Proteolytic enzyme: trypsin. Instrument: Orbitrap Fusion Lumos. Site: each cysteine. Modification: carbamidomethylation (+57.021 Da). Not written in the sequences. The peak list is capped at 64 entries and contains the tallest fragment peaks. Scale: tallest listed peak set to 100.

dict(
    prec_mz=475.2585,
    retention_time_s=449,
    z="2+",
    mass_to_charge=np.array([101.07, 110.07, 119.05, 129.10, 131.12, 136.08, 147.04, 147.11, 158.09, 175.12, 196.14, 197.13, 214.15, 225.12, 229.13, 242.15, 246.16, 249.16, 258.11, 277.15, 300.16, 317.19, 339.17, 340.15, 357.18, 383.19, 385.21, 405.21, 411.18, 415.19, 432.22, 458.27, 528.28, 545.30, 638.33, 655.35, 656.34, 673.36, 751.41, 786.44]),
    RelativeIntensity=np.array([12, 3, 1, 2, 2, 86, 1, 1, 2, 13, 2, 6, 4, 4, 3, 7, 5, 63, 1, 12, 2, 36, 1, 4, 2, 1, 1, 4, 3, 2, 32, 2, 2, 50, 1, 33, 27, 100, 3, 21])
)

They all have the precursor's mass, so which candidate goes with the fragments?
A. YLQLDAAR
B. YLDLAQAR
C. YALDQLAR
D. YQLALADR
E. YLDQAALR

The answer is A, YLQLDAAR.

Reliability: confident
Ions assigned:
ion	m/z
imm. Q	101.07
imm. Y	136.08
y1-NH3	158.09
y1	175.12
internal-LQ-CO	214.15
y2-NH3	229.13
internal-LQ	242.15
y2	246.16
a2	249.16
internal-DAA	258.11
b2	277.15
y3-NH3	300.16
y3	317.19
internal-QLD	357.18
y7-NH3(2+)	385.21
b3	405.21
y4-NH3	415.19
y4	432.22
y5-NH3	528.28
y5	545.30
y6-H2O	655.35
y6-NH3	656.34
y6	673.36
y7	786.44